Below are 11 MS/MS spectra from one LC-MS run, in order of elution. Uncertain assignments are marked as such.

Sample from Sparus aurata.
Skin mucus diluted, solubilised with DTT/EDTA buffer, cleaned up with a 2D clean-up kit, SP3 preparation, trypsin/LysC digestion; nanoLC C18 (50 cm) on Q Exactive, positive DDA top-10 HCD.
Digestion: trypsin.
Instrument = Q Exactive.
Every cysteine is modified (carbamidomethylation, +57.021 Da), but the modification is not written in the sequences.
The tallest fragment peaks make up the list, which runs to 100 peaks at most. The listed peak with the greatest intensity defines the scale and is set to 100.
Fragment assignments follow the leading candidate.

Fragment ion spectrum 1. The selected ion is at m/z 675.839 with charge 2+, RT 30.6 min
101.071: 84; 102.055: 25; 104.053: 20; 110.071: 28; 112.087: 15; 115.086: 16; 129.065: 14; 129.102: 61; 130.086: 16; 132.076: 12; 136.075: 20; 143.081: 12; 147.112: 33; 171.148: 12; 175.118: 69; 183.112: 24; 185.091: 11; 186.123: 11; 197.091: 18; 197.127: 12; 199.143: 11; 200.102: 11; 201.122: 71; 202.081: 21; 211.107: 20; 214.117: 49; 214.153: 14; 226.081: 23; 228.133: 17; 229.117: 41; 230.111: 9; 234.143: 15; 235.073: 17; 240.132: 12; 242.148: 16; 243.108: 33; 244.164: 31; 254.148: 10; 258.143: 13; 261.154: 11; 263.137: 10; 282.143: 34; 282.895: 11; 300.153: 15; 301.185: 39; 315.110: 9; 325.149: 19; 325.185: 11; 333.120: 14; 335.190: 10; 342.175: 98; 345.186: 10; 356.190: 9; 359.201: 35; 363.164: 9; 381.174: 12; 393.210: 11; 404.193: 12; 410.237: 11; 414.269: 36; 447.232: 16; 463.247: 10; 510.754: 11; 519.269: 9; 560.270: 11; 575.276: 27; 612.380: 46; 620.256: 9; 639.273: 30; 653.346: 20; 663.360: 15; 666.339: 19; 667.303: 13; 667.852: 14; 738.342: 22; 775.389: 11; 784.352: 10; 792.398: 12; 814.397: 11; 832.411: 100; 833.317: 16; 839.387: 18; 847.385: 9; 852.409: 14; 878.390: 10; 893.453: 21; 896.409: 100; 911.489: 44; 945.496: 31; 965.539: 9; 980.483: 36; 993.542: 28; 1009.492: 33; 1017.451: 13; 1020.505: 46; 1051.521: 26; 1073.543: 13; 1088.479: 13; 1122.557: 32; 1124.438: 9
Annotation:
101.071 imm Q
102.055 a1
129.102 y1-H2O
130.086 y1-NH3
147.112 y1
201.122 a2
211.107 b2-H2O
229.117 b2
234.143 y2
282.143 b3-H2O
300.153 b3
335.190 y3
447.232 y8++
463.247 y4
663.360 y6
792.398 y7
893.453 y8
980.483 y9
1051.521 y10
1122.557 y11
Proposed peptide: EVAASTESLQTSK
Posterior probability: 99%
Molecular formula: C55H95N15O24 | Calculated monoisotopic mass: 1349.6674 Da | Protein match: Keratin 15 (krt94, A0A671TYG0)

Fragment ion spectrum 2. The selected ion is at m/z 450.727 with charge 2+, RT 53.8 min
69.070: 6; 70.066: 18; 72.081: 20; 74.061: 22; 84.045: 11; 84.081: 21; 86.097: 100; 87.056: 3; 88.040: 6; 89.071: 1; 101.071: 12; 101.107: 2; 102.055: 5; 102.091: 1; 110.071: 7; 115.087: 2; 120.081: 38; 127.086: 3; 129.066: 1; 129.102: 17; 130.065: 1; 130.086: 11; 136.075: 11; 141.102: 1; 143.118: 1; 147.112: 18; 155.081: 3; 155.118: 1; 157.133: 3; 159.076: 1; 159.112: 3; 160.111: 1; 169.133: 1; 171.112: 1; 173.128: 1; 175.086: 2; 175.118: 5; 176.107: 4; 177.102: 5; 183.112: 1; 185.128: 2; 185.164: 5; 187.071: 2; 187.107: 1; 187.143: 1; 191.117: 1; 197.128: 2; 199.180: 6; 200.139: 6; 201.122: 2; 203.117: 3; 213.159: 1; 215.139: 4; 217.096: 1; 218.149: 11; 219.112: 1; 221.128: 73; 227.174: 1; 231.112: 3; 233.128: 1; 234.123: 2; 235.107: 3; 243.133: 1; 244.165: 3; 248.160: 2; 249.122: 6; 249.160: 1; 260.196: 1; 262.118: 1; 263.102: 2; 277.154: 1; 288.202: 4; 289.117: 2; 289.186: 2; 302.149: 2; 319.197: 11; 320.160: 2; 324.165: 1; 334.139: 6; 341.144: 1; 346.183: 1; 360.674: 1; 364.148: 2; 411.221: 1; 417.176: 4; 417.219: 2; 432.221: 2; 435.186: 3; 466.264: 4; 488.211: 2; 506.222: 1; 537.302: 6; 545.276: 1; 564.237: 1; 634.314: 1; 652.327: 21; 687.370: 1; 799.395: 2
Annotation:
74.061 a1
84.081 imm K-NH3
88.040 imm D
101.107 imm K
120.081 imm F
129.102 y1-H2O
130.086 y1-NH3
147.112 y1
200.139 y2-H2O
201.122 y2-NH3
218.149 y2
221.128 a2
231.112 b2-H2O
249.122 b2
302.149 internal AFT-H2O
319.197 y3
320.160 internal AFT
334.139 internal FDA
364.148 b3
417.176 b4-H2O
435.186 b4
466.264 y4
537.302 y5
564.237 b5-H2O
634.314 y6-H2O
652.327 y6
799.395 y7
Proposed peptide: TFDAFTAK
Posterior probability: 99%
Molecular formula: C42H61N9O13 | Calculated monoisotopic mass: 899.4389 Da | Protein match: Cystatin-B (LOC115570104, A0A671WCN9)

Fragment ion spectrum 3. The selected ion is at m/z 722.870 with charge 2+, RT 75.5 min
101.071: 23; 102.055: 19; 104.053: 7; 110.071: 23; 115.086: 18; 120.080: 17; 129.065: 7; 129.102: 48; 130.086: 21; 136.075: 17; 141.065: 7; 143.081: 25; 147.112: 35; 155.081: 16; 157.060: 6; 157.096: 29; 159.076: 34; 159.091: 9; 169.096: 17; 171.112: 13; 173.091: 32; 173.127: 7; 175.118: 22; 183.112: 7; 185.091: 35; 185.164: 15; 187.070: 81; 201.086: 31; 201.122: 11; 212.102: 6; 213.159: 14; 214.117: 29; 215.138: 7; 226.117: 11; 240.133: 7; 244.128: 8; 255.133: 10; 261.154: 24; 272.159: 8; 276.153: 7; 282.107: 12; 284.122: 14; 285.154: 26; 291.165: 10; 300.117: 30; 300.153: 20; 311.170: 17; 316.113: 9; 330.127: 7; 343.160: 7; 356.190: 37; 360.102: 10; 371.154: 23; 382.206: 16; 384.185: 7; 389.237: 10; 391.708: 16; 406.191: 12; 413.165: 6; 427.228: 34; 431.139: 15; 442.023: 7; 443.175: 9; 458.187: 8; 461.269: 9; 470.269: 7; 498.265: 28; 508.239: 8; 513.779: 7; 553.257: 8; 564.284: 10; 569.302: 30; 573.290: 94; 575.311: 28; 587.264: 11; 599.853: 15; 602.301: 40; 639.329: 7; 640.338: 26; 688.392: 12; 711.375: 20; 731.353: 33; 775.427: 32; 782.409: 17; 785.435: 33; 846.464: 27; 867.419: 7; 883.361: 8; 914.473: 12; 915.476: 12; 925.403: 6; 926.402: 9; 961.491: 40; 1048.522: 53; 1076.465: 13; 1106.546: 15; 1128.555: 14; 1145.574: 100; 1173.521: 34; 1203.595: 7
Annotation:
129.102 y1-H2O
130.086 y1-NH3
147.112 y1
159.076 a2
187.070 b2
244.128 y2-NH3
261.154 y2
272.159 a3
282.107 internal PSD-H2O
300.117 internal PSD
300.153 b3
371.154 internal PSDA
458.187 internal PSDAS
461.269 y4
564.284 y11-H2O++
573.290 y11++
575.311 y5
688.392 y6
775.427 y7
846.464 y8
961.491 y9
1048.522 y10
1128.555 y11-NH3
1145.574 y11
Proposed peptide: DALPSDASLNSLNK
Posterior probability: 99%
Molecular formula: C60H101N17O24 | Calculated monoisotopic mass: 1443.7205 Da | Protein match: Serine/threonine-protein phosphatase (PPP3CA, A0A671YYW0)
Likely also present: AEDDVEPDAILEK (2+), giving b2 201.086, y2 276.153, b3 316.113, y3 389.237, b4 431.139, y7 785.435, y8 914.473

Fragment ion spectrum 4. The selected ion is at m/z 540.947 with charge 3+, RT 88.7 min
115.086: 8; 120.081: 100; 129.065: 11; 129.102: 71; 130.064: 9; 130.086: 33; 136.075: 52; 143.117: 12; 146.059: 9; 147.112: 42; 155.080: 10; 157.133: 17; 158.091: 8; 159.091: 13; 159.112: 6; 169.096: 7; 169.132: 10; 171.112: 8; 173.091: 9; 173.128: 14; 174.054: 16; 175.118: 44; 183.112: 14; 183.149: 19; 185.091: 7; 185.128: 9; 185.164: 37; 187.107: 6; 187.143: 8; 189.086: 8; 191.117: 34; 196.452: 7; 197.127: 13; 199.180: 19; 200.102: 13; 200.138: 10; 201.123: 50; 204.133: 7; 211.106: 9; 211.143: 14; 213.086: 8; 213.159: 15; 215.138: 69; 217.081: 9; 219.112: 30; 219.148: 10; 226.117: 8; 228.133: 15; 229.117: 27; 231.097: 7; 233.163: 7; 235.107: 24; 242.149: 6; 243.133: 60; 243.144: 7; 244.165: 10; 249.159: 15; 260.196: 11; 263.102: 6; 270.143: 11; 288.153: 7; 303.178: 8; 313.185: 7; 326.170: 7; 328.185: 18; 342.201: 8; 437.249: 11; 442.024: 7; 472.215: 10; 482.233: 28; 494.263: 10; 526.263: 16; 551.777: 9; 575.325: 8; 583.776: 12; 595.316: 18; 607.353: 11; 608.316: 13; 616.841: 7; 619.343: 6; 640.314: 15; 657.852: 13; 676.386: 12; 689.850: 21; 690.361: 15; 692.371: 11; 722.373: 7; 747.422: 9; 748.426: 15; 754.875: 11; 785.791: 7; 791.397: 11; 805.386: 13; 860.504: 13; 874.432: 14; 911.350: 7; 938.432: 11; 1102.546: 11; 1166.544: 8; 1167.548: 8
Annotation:
129.102 y1-H2O
130.086 y1-NH3
147.112 y1
187.107 y2-NH3
204.133 y2
215.138 a2
243.133 b2
288.153 y3-NH3
328.185 internal VID
342.201 b3
494.263 y9-CH4SO++
526.263 y9++
551.777 y10-CH4SO++
575.325 y5
583.776 y10++
608.316 y11-CH4SO++
640.314 y11++
657.852 y12-CH4SO++
689.850 y12++
791.397 y7
874.432 y8-CH4SO
938.432 y8
1102.546 y10-CH4SO
1166.544 y10
1167.548 y10 isotope
Proposed peptide: IEVIDIM[Oxidation]TDRNTGK
Posterior probability: 99%
Molecular formula: C67H117N19O25S | Calculated monoisotopic mass: 1619.8189 Da | Protein match: Heterogeneous nuclear ribonucleoprotein A1b (HNRNPA1L2, A0A671X7L2)

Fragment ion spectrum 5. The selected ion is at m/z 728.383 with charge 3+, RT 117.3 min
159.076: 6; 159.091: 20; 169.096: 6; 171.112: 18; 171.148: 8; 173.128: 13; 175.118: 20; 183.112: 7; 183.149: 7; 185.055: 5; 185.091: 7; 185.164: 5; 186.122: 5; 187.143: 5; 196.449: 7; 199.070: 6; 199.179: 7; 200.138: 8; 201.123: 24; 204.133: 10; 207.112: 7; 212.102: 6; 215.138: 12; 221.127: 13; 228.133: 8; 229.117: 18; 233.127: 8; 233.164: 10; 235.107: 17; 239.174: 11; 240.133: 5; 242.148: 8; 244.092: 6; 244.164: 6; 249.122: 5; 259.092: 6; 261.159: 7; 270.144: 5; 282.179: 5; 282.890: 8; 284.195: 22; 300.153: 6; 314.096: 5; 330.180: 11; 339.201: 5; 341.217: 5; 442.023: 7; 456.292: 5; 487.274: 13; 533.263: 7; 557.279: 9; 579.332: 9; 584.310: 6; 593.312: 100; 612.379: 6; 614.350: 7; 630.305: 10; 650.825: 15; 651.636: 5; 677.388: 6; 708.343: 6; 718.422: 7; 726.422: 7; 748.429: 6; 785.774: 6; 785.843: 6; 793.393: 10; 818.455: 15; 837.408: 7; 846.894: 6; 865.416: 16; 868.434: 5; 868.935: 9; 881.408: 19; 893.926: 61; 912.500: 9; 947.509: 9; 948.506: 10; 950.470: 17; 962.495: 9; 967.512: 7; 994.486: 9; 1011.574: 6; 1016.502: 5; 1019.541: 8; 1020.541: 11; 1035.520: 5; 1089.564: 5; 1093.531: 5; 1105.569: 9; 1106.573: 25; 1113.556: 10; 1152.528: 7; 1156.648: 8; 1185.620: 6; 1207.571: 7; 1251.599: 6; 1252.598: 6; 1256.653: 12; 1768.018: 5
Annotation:
171.112 b2
175.118 y1
228.133 internal IGG
284.195 b3
300.153 internal LEG
341.217 internal GIIG
487.274 y8++
584.310 y10-H2O++
593.312 y10++
650.825 y11++
708.343 y12++
793.393 y14++
865.416 y16++
893.926 y17++
950.470 y18++
1035.520 y20++
1185.620 y10
Proposed peptide: IGIIGGSGLDDPDILEGRTER
Posterior probability: 99%
Molecular formula: C92H155N27O34 | Calculated monoisotopic mass: 2182.1230 Da | Protein match: S-methyl-5'-thioadenosine phosphorylase (MTAP, A0A671X393)

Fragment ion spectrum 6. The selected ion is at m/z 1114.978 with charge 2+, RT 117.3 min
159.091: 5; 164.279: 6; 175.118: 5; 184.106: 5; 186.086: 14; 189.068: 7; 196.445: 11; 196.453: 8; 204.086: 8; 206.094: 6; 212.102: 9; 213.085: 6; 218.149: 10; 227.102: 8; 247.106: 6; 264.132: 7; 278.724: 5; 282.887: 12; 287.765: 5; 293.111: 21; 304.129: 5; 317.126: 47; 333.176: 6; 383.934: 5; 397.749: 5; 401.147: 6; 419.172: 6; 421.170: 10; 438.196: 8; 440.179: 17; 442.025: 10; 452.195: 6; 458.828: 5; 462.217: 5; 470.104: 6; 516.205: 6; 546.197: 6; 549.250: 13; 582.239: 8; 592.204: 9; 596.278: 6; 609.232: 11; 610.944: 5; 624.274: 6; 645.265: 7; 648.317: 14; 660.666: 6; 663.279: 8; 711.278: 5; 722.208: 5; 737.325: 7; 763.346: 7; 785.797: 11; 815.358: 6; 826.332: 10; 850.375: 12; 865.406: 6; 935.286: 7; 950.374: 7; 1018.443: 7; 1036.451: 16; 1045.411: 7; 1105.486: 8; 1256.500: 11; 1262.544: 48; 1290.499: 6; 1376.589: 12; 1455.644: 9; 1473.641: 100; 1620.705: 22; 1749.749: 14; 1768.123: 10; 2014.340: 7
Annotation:
159.091 imm W
184.106 internal PN-CO
186.086 internal GQ
189.068 b2
212.102 internal PN
218.149 y2
227.102 internal PE
293.111 internal YE
317.126 b3
333.176 y3
421.170 internal QYE
438.196 internal PNPE
440.179 internal YEF
462.217 y4
549.250 y5
592.204 b5-NH3
609.232 b5
624.274 internal PNPEW
648.317 y6
737.325 y13++
763.346 y7
850.375 y8
950.374 b8-NH3
1018.443 y9-H2O
1036.451 y9
1262.544 y11
1376.589 y12
1473.641 y13
1620.705 y14
1749.749 y15
Proposed peptide: MGQYEFPNPEWSDVSEDAK
Posterior probability: 99%
Molecular formula: C98H137N23O35S | Calculated monoisotopic mass: 2227.9368 Da | Protein match: non-specific serine/threonine protein kinase (MAPKAPK2, A0A671UNR9)

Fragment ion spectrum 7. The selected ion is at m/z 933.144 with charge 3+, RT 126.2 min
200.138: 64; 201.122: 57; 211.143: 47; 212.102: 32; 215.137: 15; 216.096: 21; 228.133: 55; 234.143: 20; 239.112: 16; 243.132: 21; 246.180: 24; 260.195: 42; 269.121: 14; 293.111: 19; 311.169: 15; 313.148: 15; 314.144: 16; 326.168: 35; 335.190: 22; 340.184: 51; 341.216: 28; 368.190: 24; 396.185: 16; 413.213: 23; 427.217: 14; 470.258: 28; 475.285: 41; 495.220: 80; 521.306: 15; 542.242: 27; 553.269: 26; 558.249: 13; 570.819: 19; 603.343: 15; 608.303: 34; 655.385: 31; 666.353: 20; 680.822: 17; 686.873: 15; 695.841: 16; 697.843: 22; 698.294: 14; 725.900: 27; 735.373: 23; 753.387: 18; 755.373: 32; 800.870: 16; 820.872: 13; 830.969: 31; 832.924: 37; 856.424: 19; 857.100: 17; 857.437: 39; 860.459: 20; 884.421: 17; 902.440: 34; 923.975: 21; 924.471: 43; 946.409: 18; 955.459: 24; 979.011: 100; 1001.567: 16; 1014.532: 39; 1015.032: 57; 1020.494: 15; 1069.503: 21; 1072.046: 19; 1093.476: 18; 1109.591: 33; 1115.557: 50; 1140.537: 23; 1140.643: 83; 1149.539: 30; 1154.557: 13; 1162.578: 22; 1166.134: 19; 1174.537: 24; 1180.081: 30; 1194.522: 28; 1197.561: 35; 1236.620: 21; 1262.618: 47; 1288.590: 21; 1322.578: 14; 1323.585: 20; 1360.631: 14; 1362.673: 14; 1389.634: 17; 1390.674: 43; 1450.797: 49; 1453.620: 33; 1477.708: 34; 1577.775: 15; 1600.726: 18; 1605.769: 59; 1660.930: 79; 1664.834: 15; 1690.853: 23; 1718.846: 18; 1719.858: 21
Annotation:
201.122 a2
246.180 y2
326.168 b3
857.100 y23+++
857.437 y23+++ isotope
979.011 y17++
1014.532 y18++
1015.032 y18++ isotope
1072.046 y19++
1115.557 y20++
1180.081 y21++
1236.620 y22++
Proposed peptide: DLPLESDAPSSPVIYPRDEVELEVK
Posterior probability: 90%
Molecular formula: C124H197N29O44 | Calculated monoisotopic mass: 2796.4069 Da | Protein match: HLA class II histocompatibility antigen, DP alpha 1 chain-like (LOC115577694, A0A671TW68)

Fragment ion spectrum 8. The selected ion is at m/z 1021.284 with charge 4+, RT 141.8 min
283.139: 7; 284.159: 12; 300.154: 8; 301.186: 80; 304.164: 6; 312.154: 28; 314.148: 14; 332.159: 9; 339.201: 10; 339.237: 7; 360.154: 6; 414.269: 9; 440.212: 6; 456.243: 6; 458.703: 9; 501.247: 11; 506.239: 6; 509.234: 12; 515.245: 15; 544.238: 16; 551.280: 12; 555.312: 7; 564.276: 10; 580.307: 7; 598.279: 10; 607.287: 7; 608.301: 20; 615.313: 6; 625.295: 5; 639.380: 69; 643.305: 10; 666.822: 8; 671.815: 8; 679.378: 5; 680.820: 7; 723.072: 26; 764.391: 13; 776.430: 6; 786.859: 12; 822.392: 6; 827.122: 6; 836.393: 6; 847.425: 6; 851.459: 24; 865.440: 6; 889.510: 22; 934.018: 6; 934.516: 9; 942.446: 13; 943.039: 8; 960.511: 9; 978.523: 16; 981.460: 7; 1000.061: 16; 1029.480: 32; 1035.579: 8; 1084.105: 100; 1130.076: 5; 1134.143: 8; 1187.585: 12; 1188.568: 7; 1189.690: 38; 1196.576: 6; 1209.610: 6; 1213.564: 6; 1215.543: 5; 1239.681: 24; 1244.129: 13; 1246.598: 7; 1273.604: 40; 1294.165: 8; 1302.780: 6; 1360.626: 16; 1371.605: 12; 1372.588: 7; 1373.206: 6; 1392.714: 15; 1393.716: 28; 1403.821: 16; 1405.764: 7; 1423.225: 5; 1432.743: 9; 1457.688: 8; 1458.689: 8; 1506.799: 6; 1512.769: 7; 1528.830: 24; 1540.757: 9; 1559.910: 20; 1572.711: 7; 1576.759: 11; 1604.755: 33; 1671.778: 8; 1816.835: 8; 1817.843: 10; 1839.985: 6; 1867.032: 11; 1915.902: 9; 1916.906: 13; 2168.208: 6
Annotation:
283.139 internal PAGG
284.159 y3-NH3
301.186 y3
312.154 internal PDV
314.148 internal PSF-H2O
332.159 internal PSF
339.201 internal PQI
339.237 internal PLK
360.154 internal FPD
414.269 y4
509.234 internal PAGGPE
544.238 internal PSFPD
551.280 internal PDPQI
639.380 y6
643.305 internal PM[Oxidation]TLPS
723.072 y22+++
851.459 y8
943.039 y18++
1000.061 y20++
1035.579 y21++
1084.105 y22++
1189.690 y11
1209.610 b11-CH4SO
1239.681 y25++
1273.604 b11
1302.780 y12
1403.821 y13
1457.688 b13
1458.689 b13 isotope
1540.757 b14-CH4SO
1559.910 y15
1576.759 a14
1604.755 b14
1816.835 b16
1817.843 b16 isotope
1915.902 b17
1916.906 b17 isotope
Proposed peptide: MLPAMDRPM[Oxidation]TLPSFPDVPAGGPEVGVTLPLKPDPQIPGK
Posterior probability: 50%
Other contenders: MLPAM[Oxidation]DRPMTLPSFPDVPAGGPEVGVTLPLKPDPQIPGK (25%); M[Oxidation]LPAMDRPMTLPSFPDVPAGGPEVGVTLPLKPDPQIPGK (15%)
Localization is not certain.
Protein match: Fetuin B (LOC115591718, A0A671VS13)

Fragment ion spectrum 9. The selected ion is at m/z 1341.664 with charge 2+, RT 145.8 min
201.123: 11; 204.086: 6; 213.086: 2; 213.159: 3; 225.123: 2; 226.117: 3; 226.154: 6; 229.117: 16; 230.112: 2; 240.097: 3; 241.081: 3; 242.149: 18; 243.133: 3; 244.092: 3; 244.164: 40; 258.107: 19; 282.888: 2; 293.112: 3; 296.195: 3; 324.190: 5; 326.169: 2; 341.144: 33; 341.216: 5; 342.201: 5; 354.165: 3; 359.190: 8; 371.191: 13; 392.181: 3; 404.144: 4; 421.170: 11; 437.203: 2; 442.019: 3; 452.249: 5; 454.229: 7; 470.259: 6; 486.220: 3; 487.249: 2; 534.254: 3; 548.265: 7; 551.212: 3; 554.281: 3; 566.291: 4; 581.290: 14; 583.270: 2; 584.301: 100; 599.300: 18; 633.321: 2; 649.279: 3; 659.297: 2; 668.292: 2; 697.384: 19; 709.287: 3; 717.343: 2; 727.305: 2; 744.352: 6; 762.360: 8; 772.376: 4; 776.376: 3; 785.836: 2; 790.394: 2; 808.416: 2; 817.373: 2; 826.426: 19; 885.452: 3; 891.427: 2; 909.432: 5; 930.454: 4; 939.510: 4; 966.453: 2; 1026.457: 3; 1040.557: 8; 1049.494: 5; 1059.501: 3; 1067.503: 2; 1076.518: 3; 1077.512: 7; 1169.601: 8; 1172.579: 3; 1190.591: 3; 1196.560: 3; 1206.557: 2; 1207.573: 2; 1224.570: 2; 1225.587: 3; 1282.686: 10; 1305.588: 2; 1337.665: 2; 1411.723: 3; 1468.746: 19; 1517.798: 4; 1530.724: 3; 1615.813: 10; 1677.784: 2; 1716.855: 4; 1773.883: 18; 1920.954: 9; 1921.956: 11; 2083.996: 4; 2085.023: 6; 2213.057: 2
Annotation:
201.123 a2
213.086 internal DP
213.159 internal VI
225.123 internal EI-H2O
226.117 internal PQ
226.154 y2-H2O
229.117 b2
230.112 internal QE-CO
240.097 internal QE-H2O
242.149 internal IQ
243.133 internal EI
244.092 internal QD
244.164 y2
258.107 internal QE
293.112 internal EY
324.190 b3-H2O
341.144 internal PQD
341.216 internal VIQ
342.201 b3
359.190 y3
371.191 internal IQE
421.170 internal QEY
452.249 b4-H2O
454.229 internal LPQD
470.259 b4
487.249 y4
534.254 internal IQEY
566.291 y5-H2O
581.290 b5-H2O
584.301 y5
599.300 b5
697.384 y6
744.352 b6-H2O
762.360 b6
808.416 y14++
826.426 y7
891.427 b7-H2O
909.432 b7
939.510 y8
966.453 b8
1040.557 y9
1049.494 b9-H2O
1067.503 b9
1169.601 y10
1196.560 b10-H2O
1282.686 y11
1411.723 y12
1468.746 y13
1615.813 y14
1716.855 y15
1773.883 y16
1920.954 y17
1921.956 y17 isotope
2083.996 y18
2213.057 y19
Proposed peptide: EVIQEYFGTFGEIETIELPQDPK
Posterior probability: 99%
Molecular formula: C123H184N26O41 | Calculated monoisotopic mass: 2681.3112 Da | Protein match: Heterogeneous nuclear ribonucleoprotein A/B (HNRNPAB, A0A671VDB1)

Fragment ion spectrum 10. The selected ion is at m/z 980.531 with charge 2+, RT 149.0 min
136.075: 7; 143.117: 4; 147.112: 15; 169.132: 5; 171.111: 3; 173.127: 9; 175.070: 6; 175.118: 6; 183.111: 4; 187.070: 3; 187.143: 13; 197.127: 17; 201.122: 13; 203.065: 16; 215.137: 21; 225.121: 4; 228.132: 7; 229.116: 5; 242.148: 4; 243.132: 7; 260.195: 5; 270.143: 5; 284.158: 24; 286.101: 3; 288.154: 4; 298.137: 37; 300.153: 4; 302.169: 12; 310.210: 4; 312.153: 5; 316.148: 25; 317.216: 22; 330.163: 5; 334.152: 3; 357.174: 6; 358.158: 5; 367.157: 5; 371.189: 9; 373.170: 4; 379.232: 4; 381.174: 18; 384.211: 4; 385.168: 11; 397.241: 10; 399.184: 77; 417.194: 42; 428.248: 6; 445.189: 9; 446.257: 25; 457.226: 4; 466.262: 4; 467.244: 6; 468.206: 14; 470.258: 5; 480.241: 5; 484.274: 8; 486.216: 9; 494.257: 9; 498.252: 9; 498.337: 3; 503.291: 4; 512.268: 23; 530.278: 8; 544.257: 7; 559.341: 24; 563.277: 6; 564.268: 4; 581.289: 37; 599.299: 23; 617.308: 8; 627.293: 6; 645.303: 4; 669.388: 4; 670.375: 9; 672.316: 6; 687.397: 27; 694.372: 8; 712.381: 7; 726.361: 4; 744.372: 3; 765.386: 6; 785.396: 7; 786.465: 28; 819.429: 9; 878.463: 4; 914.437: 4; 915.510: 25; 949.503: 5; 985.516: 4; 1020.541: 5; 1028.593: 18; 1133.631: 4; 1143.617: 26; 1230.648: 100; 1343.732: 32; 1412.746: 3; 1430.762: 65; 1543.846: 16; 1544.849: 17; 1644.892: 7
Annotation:
143.117 internal GL-CO
147.112 y1
171.111 internal GL
173.127 internal SL-CO
175.070 a2
183.111 internal SL-H2O
187.070 internal EG
187.143 internal LT-CO
197.127 internal LT-H2O
201.122 internal SL
203.065 b2
215.137 internal LT
225.121 internal LE-H2O
228.132 internal VQ
229.116 internal DL
242.148 internal QI
243.132 internal LE
260.195 y2
284.158 internal SLT-H2O
288.154 a3
298.137 b3-H2O
300.153 internal IEG
302.169 internal SLT
316.148 b3
317.216 y3
357.174 internal EVQ
358.158 internal DLE
371.189 internal QIE
399.184 b4-H2O
417.194 b4
428.248 y4-H2O
445.189 internal SDLE
446.257 y4
457.226 internal DLEV
470.258 internal LEVQ
512.268 b5-H2O
530.278 b5
559.341 y5
599.299 b6-H2O
617.308 b6
669.388 y6-H2O
670.375 y6-NH3
687.397 y6
712.381 b7-H2O
786.465 y7
914.437 b9-H2O
915.510 y8
1028.593 y9
1143.617 y10
1230.648 y11
1343.732 y12
1412.746 y13-H2O
1430.762 y13
1543.846 y14
1544.849 y14 isotope
1644.892 y15
Proposed peptide: DSLTLSISDLEVQIEGLK
Posterior probability: 99%
Molecular formula: C85H146N20O32 | Calculated monoisotopic mass: 1959.0412 Da | Protein match: Keratin 99 (LOC115581206, A0A671TU92)

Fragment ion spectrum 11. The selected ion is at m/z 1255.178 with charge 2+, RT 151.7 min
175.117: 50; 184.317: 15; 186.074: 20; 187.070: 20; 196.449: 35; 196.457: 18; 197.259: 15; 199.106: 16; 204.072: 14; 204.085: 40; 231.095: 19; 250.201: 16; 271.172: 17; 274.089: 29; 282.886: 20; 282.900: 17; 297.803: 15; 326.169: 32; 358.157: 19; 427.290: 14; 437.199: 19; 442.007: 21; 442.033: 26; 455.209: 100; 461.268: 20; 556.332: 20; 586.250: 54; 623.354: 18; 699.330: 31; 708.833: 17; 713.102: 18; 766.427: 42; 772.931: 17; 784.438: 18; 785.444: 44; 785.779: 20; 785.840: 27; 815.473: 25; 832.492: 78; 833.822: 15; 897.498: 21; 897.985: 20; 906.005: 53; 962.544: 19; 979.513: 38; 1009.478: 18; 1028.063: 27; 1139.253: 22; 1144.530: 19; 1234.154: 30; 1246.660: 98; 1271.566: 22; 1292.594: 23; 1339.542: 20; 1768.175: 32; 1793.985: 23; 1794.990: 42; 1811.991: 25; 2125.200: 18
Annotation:
175.117 y1
326.169 b3
437.199 b4-H2O
455.209 b4
586.250 b5
699.330 b6
815.473 y7-NH3
832.492 y7
906.005 y17++
962.544 y18++
1028.063 y19++
1246.660 precursor-NH3++
1793.985 y17-NH3
1794.990 y17-NH3 isotope
Proposed peptide: [Gln->pyro-Glu]-QLTEMLPGILNQLGADSLTSLRR
Posterior probability: 90%
Molecular formula: C108H185N31O35S | Calculated monoisotopic mass: 2508.3370 Da